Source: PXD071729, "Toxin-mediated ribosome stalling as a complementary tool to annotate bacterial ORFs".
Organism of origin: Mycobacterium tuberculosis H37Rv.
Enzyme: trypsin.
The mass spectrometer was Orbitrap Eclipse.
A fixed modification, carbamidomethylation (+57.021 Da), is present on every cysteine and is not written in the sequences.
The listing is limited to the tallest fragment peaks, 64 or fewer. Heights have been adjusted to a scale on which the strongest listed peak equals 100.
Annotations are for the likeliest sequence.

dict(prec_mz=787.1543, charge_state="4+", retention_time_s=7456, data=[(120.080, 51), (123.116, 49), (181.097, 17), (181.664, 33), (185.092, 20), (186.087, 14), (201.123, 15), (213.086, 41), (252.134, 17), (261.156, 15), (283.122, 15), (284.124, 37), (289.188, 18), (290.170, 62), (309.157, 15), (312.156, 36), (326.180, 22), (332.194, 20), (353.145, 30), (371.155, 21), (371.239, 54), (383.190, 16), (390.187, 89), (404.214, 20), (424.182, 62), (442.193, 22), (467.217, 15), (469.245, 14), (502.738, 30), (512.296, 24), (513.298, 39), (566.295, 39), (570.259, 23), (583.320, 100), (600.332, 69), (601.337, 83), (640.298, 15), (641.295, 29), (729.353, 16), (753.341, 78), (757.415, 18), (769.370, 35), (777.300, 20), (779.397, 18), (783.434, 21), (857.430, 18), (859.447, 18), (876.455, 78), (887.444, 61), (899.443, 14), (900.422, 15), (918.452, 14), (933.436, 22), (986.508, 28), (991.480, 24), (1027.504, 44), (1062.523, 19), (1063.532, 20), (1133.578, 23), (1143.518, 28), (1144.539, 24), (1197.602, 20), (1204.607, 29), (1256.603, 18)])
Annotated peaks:
m/z 120.08: F immonium
m/z 201.12: y2-NH3
m/z 284.12: int GEP
m/z 289.19: y3
m/z 312.16: int PVD
m/z 332.19: int IAF
m/z 383.19: int GEPV
m/z 404.21: y4
m/z 583.32: y6-NH3
m/z 600.33: y6
m/z 601.34: int PTAIAF
m/z 729.35: b8
m/z 769.37: y8-NH3
m/z 887.44: y9
m/z 899.44: b10
m/z 986.51: y10
m/z 1133.58: y11
m/z 1143.52: b12
m/z 1204.61: y12
m/z 1256.60: b13
Peptide candidates:
1. AASEAGIEGLDELFVGPTAIAFVTGEPVDAAK | 0.90
Mods: none | Molecular formula: C141H221N33O48 | Precursor error: +0.5 ppm | Explained intensity: 36% | Backbone bonds with an ion: 11 of 31 | Taxon: Mycobacterium tuberculosis | Measured neutral mass: 3144.588 Da | Order taken from the database: A1-E8, G9-L10, D11-E12, F14-I20, T24-E26, P27-V28, A30-K32
Likely interfering peptide: WVASVEELMNAVDESIPDPVR [z=3] - y3 371.24, y7 783.43, y9 1027.50, y11 1197.60